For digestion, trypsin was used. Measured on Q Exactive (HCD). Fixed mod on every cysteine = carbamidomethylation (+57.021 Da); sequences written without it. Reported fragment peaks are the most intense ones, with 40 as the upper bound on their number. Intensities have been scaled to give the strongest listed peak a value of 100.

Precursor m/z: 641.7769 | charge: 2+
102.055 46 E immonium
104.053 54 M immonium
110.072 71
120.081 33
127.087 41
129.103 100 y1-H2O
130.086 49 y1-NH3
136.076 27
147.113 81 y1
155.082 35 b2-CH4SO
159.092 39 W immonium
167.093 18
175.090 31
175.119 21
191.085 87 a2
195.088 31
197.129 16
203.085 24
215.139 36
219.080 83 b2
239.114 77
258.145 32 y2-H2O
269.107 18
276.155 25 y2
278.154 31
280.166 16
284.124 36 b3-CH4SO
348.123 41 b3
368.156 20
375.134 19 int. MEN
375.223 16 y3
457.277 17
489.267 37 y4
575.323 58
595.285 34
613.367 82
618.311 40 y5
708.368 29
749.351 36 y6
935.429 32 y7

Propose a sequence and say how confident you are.
M[+15.9949]AEWMENVEK, 99%

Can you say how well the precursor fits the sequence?
+1.8 ppm, based on a calculated m/z of 641.7758.

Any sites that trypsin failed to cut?
None.

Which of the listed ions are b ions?
b2 and b3.